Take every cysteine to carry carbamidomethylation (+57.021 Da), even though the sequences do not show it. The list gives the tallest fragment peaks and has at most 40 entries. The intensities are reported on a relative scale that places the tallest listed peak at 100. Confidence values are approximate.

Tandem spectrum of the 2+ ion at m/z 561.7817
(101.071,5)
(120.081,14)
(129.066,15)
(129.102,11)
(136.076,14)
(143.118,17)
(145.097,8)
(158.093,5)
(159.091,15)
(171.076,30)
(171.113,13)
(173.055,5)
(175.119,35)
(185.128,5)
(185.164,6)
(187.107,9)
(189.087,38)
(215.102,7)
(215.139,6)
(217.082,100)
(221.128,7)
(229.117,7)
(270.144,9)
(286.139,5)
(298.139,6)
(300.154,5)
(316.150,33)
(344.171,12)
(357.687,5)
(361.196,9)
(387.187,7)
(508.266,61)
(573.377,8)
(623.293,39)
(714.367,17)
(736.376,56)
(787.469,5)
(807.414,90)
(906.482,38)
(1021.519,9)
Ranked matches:
- TDVALDFWR [99%]
PTMs: none | Chemical formula: C52H75N13O15 | Backbone bonds with an ion: 7 of 8 | Species: Homo sapiens | Measured neutral mass: 1121.549 Da | Order not shown by the fragments: T1-D2
Ion assignments: [(120.081, "Imm-F"), (143.118, "int. VA-CO"), (158.093, "y1-NH3"), (159.091, "Imm-W"), (171.113, "int. VA"), (175.119, "y1"), (185.128, "int. AL"), (187.107, "int. DV-CO"), (189.087, "a2"), (215.102, "int. DV"), (217.082, "b2"), (229.117, "int. LD"), (286.139, "int. DVA"), (298.139, "b3-H2O"), (300.154, "int. ALD"), (316.150, "b3"), (344.171, "y2-NH3"), (361.196, "y2"), (387.187, "b4"), (508.266, "y3"), (623.293, "y4"), (736.376, "y5"), (807.414, "y6"), (906.482, "y7")]

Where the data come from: Sample source (organism): Homo sapiens. Conditions of this sample: run type: fraction series; strain: HCCLM3; material: cells; health: hepatocellular carcinoma; method: Q Exactive, data-dependent LC-MS/MS. Precursors were fragmented using HCD.